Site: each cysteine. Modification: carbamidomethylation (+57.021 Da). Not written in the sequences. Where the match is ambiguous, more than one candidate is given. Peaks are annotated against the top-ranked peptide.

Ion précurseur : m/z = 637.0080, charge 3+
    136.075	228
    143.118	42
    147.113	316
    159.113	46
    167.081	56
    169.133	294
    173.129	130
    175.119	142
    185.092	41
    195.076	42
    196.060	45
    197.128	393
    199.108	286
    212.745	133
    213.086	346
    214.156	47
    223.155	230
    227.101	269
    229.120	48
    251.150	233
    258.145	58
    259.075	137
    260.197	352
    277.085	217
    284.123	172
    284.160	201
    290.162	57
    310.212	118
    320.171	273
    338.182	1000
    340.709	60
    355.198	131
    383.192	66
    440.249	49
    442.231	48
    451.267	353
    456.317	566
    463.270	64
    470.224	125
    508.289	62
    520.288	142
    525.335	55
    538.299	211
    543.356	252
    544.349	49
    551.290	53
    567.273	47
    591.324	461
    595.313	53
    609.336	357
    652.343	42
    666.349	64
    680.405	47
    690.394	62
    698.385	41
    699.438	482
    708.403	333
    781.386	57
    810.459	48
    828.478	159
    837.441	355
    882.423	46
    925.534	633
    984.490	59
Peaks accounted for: no ion series assigned
Interpretation: no confident match
Precursor neutral mass: 1908.002 Da

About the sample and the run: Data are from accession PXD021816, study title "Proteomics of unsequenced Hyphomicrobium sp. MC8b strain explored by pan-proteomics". The sample derives from Hyphomicrobium sp. MC8b. The sample: strain: MC8b; material: cells; medium: mineral minimal medium; time: exponential phase; genome: PRJEB40967. The digest was prepared with trypsin. Mass spectrometer: Q Exactive HF.